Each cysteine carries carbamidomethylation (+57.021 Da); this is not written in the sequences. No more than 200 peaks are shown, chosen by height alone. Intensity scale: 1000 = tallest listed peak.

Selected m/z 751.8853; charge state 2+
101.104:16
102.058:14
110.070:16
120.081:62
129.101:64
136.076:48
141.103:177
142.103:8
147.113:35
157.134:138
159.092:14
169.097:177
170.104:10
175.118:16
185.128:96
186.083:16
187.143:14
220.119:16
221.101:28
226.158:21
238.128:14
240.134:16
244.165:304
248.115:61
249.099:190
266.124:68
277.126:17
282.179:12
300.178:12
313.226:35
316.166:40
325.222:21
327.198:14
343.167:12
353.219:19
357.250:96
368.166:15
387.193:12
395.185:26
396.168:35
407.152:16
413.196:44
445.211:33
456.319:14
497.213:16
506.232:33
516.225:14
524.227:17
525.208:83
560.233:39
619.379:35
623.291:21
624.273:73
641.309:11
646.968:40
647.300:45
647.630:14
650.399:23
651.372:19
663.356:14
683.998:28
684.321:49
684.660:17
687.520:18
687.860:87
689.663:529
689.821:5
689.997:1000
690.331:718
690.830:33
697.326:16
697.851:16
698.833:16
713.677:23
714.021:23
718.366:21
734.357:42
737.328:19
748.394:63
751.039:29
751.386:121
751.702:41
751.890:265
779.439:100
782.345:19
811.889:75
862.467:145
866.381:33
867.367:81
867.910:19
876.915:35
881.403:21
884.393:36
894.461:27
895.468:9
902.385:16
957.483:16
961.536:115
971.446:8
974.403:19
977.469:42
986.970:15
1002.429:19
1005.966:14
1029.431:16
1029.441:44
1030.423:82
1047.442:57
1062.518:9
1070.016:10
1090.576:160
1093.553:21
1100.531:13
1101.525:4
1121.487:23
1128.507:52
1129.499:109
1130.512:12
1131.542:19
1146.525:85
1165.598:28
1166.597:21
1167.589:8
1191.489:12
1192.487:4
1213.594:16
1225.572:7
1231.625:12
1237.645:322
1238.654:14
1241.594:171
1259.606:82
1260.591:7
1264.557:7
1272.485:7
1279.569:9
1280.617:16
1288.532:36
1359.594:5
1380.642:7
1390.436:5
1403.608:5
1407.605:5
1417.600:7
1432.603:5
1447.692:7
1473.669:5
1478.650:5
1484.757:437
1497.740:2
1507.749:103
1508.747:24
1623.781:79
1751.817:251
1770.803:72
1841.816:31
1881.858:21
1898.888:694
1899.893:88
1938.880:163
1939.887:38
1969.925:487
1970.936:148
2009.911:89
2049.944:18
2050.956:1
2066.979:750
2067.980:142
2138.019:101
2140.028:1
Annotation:
1237.645 → y10
244.165 → y2
751.890 → prec^2
249.099 → b2-NH3
1241.594 → b10-H2O
1090.576 → y9
862.467 → y7
961.536 → y8
1129.499 → b9-NH3
357.250 → y3
687.860 → y11^2
1146.525 → b9
525.208 → b4-NH3
1030.423 → b8-NH3
1259.606 → b10
867.367 → b7-NH3
624.273 → b5-NH3
266.124 → b2
129.101 → y1-H2O
120.081 → imm. F
248.115 → b2-H2O
1047.442 → b8
1128.507 → b9-H2O
136.076 → imm. Y
1029.441 → b8-H2O
413.196 → b3
884.393 → b7
619.379 → y5
147.113 → y1
396.168 → b3-NH3
866.381 → b7-H2O
395.185 → b3-H2O
623.291 → b5-H2O
737.328 → b6-H2O
524.227 → b8^2
110.070 → imm. H
456.319 → y4
1238.654 → y10 13C
238.128 → a2
1130.512 → b9-NH3 13C
641.309 → b5
Suggested sequence: QHFEVNEYVLPK, firm
Molecular formula: C70H103N17O20 | Monoisotopic mass: 1501.7565 Da | Precursor mass error: -0.3 ppm | Intensity explained: 28% | Bond coverage: 10 of 11 | Protein: TEP1-F (Q8IT76) | Location: 212-223 | Protein's organism: Ornithodoros moubata | Neutral mass: 1501.756 Da | Residues the ladder does not order: N6-E7

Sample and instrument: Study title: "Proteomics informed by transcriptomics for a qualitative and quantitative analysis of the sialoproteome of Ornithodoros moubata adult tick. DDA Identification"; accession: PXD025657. Species of origin: Ornithodoros moubata. Recorded for this sample: material: saliva; time: adult. Digestion was done with trypsin. Tandem mass spectra were obtained on TripleTOF 6600.